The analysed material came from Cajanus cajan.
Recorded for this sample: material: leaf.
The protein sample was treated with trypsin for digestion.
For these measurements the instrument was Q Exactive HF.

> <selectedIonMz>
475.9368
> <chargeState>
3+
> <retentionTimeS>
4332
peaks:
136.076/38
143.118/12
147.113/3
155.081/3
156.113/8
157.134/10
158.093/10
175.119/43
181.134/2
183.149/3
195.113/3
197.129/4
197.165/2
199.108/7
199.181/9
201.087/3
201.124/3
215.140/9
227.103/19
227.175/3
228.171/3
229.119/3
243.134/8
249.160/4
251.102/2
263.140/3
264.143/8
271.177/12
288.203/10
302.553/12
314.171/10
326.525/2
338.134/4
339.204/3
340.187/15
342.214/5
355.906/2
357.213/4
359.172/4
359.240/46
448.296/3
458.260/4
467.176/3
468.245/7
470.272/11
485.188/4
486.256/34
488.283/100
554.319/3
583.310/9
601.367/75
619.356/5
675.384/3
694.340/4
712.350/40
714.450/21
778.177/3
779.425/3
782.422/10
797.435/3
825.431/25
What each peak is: 175.119 -> y1 +R, 288.203 -> y2 +I, 359.240 -> y3 +A, 488.283 -> y4 +E, 601.367 -> y5 +L, 714.450 -> y6 +L, 228.171 -> b2 +KV, 357.213 -> b3 +E, 486.256 -> b4 +E, 583.310 -> b5 +P, 712.350 -> b6 +E, 825.431 -> b7 +L, 158.093 -> y1-17, 271.177 -> y2-17, 342.214 -> y3-17, 470.272 -> y4-18, 339.204 -> b3-18, 340.187 -> b3-17, 468.245 -> b4-18, 694.340 -> b6-18, 458.260 -> a4, 797.435 -> a7, 199.108 -> internal-EP-28, 199.181 -> internal-LL-28, 201.087 -> internal-EA, 201.124 -> internal-VE-28, 215.140 -> internal-EL-28, 227.103 -> internal-EP, 227.175 -> internal-LL, 229.119 -> internal-VE, 243.134 -> internal-EL, 314.171 -> internal-LEA, 485.188 -> internal-EEPE
Best hit: KVEEPELLEAIR
Assignment confidence: firm, 99%
Modifications: none | Molecular formula: C63H108N16O21 | Calculated mass: 1424.7875 Da | From protein: ACT domain-containing protein ACR (KK1_000065, A0A151SGR0) | Position in protein: 150-161 | Observed mass: 1424.789 Da | Order taken from the database: K1-V2